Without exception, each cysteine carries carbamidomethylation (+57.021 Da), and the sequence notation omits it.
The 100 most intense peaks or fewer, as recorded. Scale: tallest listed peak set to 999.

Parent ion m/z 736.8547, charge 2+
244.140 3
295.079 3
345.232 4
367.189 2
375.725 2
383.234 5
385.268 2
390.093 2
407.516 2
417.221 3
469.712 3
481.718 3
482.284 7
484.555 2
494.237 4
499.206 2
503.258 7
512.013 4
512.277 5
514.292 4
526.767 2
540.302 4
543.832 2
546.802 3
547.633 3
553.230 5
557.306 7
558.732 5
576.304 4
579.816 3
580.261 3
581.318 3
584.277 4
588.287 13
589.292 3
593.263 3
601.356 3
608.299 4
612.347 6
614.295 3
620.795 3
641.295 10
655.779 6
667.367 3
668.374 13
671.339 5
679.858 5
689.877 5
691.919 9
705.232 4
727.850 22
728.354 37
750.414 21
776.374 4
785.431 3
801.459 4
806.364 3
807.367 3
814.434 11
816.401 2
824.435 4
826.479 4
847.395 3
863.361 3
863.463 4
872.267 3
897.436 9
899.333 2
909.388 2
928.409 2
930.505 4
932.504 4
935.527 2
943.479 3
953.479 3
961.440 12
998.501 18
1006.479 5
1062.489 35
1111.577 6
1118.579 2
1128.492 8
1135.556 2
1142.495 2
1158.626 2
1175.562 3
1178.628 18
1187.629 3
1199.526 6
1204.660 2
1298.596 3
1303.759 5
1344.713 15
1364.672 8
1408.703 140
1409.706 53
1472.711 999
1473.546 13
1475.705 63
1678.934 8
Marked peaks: 482.28 [y4]; 667.37 [y6 +GQ]; 961.44 [y8 +M[+15.9949]M[+15.9949]]; 1062.49 [y9 +T]; 1175.56 [y10 +I]; 588.29 [y10^2]; 512.28 [b5]; 863.36 [b8 +M[+15.9949]M[+15.9949]G]; 1128.49 [b10 +QH]; 1199.53 [b11 +A]; 1298.60 [b12 +V]; 897.44 [y8-CH4SO]; 641.30 [b6-H2O]; 727.85 [p-H2O^2]; 728.35 [p-NH3^2]
Putative peptide: [-17.0265]-QSVITM[+15.9949]M[+15.9949]GQHAVR (90%)
Modifications: cyclisation to pyroglutamate on the N-terminus, oxidation on M6 and oxidation on M7 | Molecular formula: C60H101N19O20S2 | Mass error: +2.5 ppm | Cleavages seen: 9 of 12 | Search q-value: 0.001 | Protein match: V-type proton ATPase subunit G (AM587_10006518, W2G8G5) | Taxon: Phytophthora nicotianae | Observed mass: 1471.695 Da | Order not fixed by the main ion series: Q1-V3

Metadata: The sample was sourced from Phytophthora nicotianae. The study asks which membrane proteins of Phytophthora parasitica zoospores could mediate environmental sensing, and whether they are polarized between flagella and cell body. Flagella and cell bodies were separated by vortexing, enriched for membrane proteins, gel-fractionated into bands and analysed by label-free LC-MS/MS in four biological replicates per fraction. Recorded for this sample: material: zoospore flagella membrane fraction; time: zoospore stage; medium: V8 liquid medium, then 2% water agar for 7 days, zoospores released in water; extract: membrane-enriched (Mem-PER), SDS-PAGE gel band in-gel tryptic digest. Proteins were proteolysed with trypsin. Instrument of acquisition: timsTOF Pro.